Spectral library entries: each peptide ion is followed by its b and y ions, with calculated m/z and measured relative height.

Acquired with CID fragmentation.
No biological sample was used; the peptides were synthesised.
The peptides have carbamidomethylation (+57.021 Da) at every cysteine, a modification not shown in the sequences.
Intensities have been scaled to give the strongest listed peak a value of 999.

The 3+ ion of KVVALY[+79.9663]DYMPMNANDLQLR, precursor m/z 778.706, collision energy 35
- [288.203:50] <y2>
- [327.239:30] <b3>
- [415.230:20] <y7^2+>
- [416.262:80] <y3>
- [435.212:10] <b7^2+>
- [472.251:30] <y8^2+>
- [511.360:40] <b5>
- [516.744:60] <b8^2+>
- [529.346:110] <y4>
- [537.772:40] <y9^2+>
- [582.264:60] <b9^2+>
- [586.298:999] <y10^2+>
- [630.790:70] <b10^2+>
- [644.373:160] <y5>
- [651.818:130] <y11^2+>
- [696.311:30] <b11^2+>
- [733.350:110] <y12^2+>
- [753.332:90] <b12^2+>
- [754.390:70] <b6>
- [758.416:260] <y6>
- [788.851:20] <b13^2+>
- [790.863:70] <y13^2+>
- [829.453:120] <y7>
- [845.872:30] <b14^2+>
- [869.417:30] <b7>
- [903.386:60] <b15^2+>
- [912.378:50] <y14^2+>
- [943.496:120] <y8>
- [959.928:80] <b16^2+>
- [968.920:20] <y15^2+>
- [1023.957:80] <b17^2+>
- [1032.480:170] <b8>
- [1074.536:60] <y9>
- [1080.499:70] <b18^2+>
- [1103.507:10] <y18^2+>
- [1163.521:779] <b9>
- [1171.589:230] <y10>
- [1302.629:10] <y11>
- [1391.614:20] <b11>

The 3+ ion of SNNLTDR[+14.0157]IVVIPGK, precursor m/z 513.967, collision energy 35
- [202.082:130] <b2>
- [204.134:10] <y2>
- [257.173:10] <y5^2+>
- [301.187:420] <y3>
- [306.708:60] <y6^2+>
- [316.125:60] <b3>
- [363.250:10] <y7^2+>
- [408.204:80] <b7^2+>
- [414.271:140] <y4>
- [429.209:180] <b4>
- [448.308:130] <y8^2+>
- [464.746:390] <b8^2+>
- [505.821:549] <y9^2+>
- [530.257:130] <b5>
- [556.345:999] <y10^2+>
- [563.814:90] <b10^2+>
- [612.408:559] <y6>
- [620.356:40] <b11^2+>
- [645.284:50] <b6>
- [668.883:10] <b12^2+>
- [669.909:899] <y12^2+>
- [697.394:30] <b13^2+>
- [725.492:50] <y7>
- [726.930:30] <y13^2+>
- [815.401:40] <b7>
- [895.609:20] <y8>
- [928.485:30] <b8>
- [1010.636:10] <y9>

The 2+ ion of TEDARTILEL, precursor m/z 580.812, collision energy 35
- [231.098:60] <b2>
- [261.145:60] <y2>
- [346.124:50] <b3>
- [374.229:80] <y3>
- [394.201:30] <b7^2+>
- [408.253:20] <y7^2+>
- [417.162:60] <b4>
- [450.743:100] <b8^2+>
- [487.313:50] <y4>
- [515.264:999] <b9^2+>
- [530.288:10] <y9^2+>
- [573.263:50] <b5>
- [588.360:20] <y5>
- [674.310:20] <b6>
- [744.461:50] <y6>
- [787.394:250] <b7>
- [815.499:50] <y7>
- [900.479:330] <b8>
- [930.525:160] <y8>
- [1029.521:100] <b9>

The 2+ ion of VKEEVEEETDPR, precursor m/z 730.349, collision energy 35
- [272.172:619] <y2>
- [488.246:10] <y4>
- [585.324:20] <b5>
- [617.289:20] <y5>
- [714.367:30] <b6>
- [746.332:20] <y6>
- [843.409:10] <b7>
- [875.374:40] <y7>
- [972.452:20] <b8>
- [974.443:30] <y8>
- [1073.500:20] <b9>
- [1103.485:10] <y9>
- [1188.527:999] <b10>
- [1232.528:40] <y10>

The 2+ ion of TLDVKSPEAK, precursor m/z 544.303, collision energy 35
- [215.139:190] <b2>
- [218.150:480] <y2>
- [330.166:539] <b3>
- [379.724:150] <y7^2+>
- [429.234:210] <b4>
- [437.237:999] <y8^2+>
- [444.245:130] <y4>
- [493.779:160] <y9^2+>
- [531.277:490] <y5>
- [557.329:40] <b5>
- [644.361:140] <b6>
- [659.372:559] <y6>
- [741.414:10] <b7>
- [758.441:470] <y7>
- [870.457:909] <b8>
- [873.468:789] <y8>
- [941.494:120] <b9>

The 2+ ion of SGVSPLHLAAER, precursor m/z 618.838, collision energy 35
- [175.119:20] <y1>
- [244.129:80] <b3>
- [304.162:50] <y2>
- [331.161:90] <b4>
- [339.682:10] <b7^2+>
- [348.693:220] <y6^2+>
- [375.199:130] <y3>
- [405.235:60] <y7^2+>
- [428.214:20] <b5>
- [446.236:340] <y4>
- [453.761:639] <y8^2+>
- [497.277:999] <y9^2+>
- [531.783:40] <b11^2+>
- [541.298:50] <b6>
- [546.812:140] <y10^2+>
- [559.320:390] <y5>
- [575.322:100] <y11^2+>
- [678.357:130] <b7>
- [696.379:420] <y6>
- [791.441:180] <b8>
- [809.463:110] <y7>
- [862.478:110] <b9>
- [906.516:809] <y8>
- [933.515:50] <b10>
- [993.548:220] <y9>
- [1062.558:160] <b11>

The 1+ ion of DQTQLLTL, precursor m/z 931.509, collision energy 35
- [473.199:40] <b4>
- [586.283:320] <b5>
- [587.376:40] <y5>
- [688.424:50] <y6>
- [699.367:999] <b6>
- [800.415:929] <b7>
- [816.483:30] <y7>

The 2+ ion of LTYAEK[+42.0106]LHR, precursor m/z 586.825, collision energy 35
- [175.119:40] <y1>
- [215.139:40] <b2>
- [312.178:180] <y2>
- [362.709:10] <y5^2+>
- [378.202:30] <b3>
- [398.227:100] <y6^2+>
- [425.262:170] <y3>
- [431.239:20] <b7^2+>
- [449.239:50] <b4>
- [479.759:699] <y7^2+>
- [499.769:20] <b8^2+>
- [530.283:300] <y8^2+>
- [578.282:849] <b5>
- [595.367:190] <y4>
- [724.410:350] <y5>
- [748.388:70] <b6>
- [795.447:999] <y6>
- [861.472:40] <b7>
- [958.510:330] <y7>
- [998.531:170] <b8>
- [1059.558:20] <y8>

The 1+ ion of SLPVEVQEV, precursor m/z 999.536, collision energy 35
- [375.187:30] <y3>
- [397.245:20] <b4>
- [474.256:30] <y4>
- [526.287:50] <b5>
- [603.298:60] <y5>
- [625.356:170] <b6>
- [753.414:150] <b7>
- [799.420:999] <y7>
- [882.457:470] <b8>

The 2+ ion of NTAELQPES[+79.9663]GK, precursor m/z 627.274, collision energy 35
- [216.098:110] <b2>
- [287.135:60] <b3>
- [371.133:40] <y3>
- [416.178:140] <b4>
- [484.210:20] <y8^2+>
- [500.175:40] <y4>
- [519.729:80] <y9^2+>
- [529.262:240] <b5>
- [570.253:190] <y10^2+>
- [597.228:999] <y5>
- [657.320:330] <b6>
- [725.287:90] <y6>
- [754.373:20] <b7>
- [838.371:190] <y7>
- [883.416:30] <b8>
- [967.413:120] <y8>
- [1038.450:180] <y9>
- [1107.435:10] <b10>

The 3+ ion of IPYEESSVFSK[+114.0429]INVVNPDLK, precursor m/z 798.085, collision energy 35
- [260.197:100] <y2>
- [343.198:20] <y6^2+>
- [374.207:30] <b3>
- [375.224:40] <y3>
- [392.732:20] <y7^2+>
- [472.277:250] <y4>
- [503.250:50] <b4>
- [506.295:20] <y9^2+>
- [586.320:200] <y5>
- [627.364:130] <y10^2+>
- [632.293:140] <b5>
- [670.880:170] <y11^2+>
- [685.388:599] <y6>
- [691.335:150] <b11^2+>
- [719.325:150] <b6>
- [744.414:170] <y12^2+>
- [747.877:80] <b12^2+>
- [784.456:290] <y7>
- [804.899:20] <b13^2+>
- [806.357:50] <b7>
- [837.465:60] <y14^2+>
- [854.433:210] <b14^2+>
- [880.981:80] <y15^2+>
- [898.499:629] <y8>
- [903.967:140] <b15^2+>
- [905.425:190] <b8>
- [945.502:120] <y16^2+>
- [960.989:50] <b16^2+>
- [1010.023:200] <y17^2+>
- [1011.583:320] <y9>
- [1052.494:130] <b9>
- [1067.029:999] <b18^2+>
- [1091.555:210] <y18^2+>
- [1123.571:180] <b19^2+>
- [1139.526:80] <b10>
- [1253.721:20] <y10>
- [1340.753:10] <y11>
- [1381.663:20] <b11>
- [1487.822:10] <y12>
- [1494.747:10] <b12>
- [1586.890:10] <y13>

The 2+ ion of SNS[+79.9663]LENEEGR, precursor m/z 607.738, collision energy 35
- [175.119:20] <y1>
- [202.082:190] <b2>
- [232.140:350] <y2>
- [361.183:519] <y3>
- [367.159:100] <y6^2+>
- [369.081:70] <b3>
- [423.701:10] <y7^2+>
- [482.165:10] <b4>
- [490.226:370] <y4>
- [507.200:40] <y8^2+>
- [564.222:60] <y9^2+>
- [611.207:10] <b5>
- [725.250:80] <b6>
- [733.311:999] <y6>
- [846.395:290] <y7>
- [854.293:70] <b7>
- [983.335:50] <b8>
- [1013.394:280] <y8>
- [1040.357:10] <b9>